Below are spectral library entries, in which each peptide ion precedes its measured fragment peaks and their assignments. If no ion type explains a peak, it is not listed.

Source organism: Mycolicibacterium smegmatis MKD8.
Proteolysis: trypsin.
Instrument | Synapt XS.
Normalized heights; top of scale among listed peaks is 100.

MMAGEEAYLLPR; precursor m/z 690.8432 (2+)
mz 104.055 abund 26 = immonium M
mz 235.090 abund 51 = a2
mz 263.087 abund 41 = b2
mz 334.127 abund 33 = b3
mz 385.254 abund 38 = y3
mz 661.399 abund 33 = y5
mz 732.451 abund 97 = y6
mz 861.476 abund 100 = y7
mz 990.529 abund 49 = y8
mz 1047.541 abund 87 = y9
mz 1118.588 abund 92 = y10
Assignment confidence: 99%

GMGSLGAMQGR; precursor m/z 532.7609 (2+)
mz 84.044 abund 14 = immonium Q-NH3
mz 86.099 abund 15 = immonium L/I
mz 101.071 abund 17 = immonium Q
mz 104.054 abund 13 = immonium M
mz 175.119 abund 13 = y1
mz 333.123 abund 16 = b4
mz 360.197 abund 15 = y3
mz 474.221 abund 20 = y4-NH3
mz 491.238 abund 29 = y4
mz 562.277 abund 13 = y5
mz 619.302 abund 100 = y6
mz 732.372 abund 29 = y7
mz 876.450 abund 18 = y9
Assignment confidence: 99%